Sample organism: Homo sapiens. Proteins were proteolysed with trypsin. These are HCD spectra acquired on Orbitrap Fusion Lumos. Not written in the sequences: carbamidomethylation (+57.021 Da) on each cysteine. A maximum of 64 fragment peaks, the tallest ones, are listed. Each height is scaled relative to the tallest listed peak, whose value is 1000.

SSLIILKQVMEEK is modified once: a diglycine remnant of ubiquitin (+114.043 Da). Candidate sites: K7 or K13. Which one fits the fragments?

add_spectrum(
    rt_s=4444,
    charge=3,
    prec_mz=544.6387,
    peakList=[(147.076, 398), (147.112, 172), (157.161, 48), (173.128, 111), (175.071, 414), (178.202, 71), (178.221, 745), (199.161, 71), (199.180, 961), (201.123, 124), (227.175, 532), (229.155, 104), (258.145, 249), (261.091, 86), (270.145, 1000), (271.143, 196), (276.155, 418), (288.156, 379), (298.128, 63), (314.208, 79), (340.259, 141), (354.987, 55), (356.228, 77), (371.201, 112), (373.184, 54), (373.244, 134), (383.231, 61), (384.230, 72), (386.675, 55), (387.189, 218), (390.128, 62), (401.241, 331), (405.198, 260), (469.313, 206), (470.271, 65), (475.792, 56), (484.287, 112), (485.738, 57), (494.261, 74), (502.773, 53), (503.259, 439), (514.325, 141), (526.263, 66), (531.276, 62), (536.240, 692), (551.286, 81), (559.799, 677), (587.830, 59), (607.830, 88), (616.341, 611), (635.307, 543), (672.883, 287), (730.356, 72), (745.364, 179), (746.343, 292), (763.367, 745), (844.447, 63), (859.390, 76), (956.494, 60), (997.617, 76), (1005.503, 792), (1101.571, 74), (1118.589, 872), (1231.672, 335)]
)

Supporting ion data: y(4) at 536.240, y(5) at 635.307 and y(6) at 763.367. Fit: K7, not K13. K7 is the modified position, so the peptide reads SSLIILK[GG]QVMEEK.

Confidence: 99%
Explained peaks: 147.112 y(1), 276.155 y(2), 405.198 y(3), 536.240 y(4), 635.307 y(5), 763.367 y(6), 1005.503 y(7), 503.259 y(7)^2, 1118.589 y(8), 559.799 y(8)^2, 1231.672 y(9), 616.341 y(9)^2, 672.883 y(10)^2, 175.071 b(2), 288.156 b(3), 401.241 b(4), 514.325 b(5), 258.145 y(2)-18, 387.189 y(3)-18, 745.364 y(6)-18, 746.343 y(6)-17, 373.184 y(6)-18^2, 1101.571 y(8)-17, 551.286 y(8)-17^2, 607.830 y(9)-17^2, 270.145 b(3)-18, 383.231 b(4)-18, 147.076 a(2), 373.244 a(4), 173.128 int. SL-28, 199.180 int. LI-28, 201.123 int. SL, 227.175 int. LI, 261.091 int. ME, 314.208 int. SLI, 340.259 int. LII, 356.228 int. LK[GG], 371.201 int. K[GG]Q, 469.313 int. ILK[GG], 470.271 int. K[GG]QV, 484.287 int. LK[GG]Q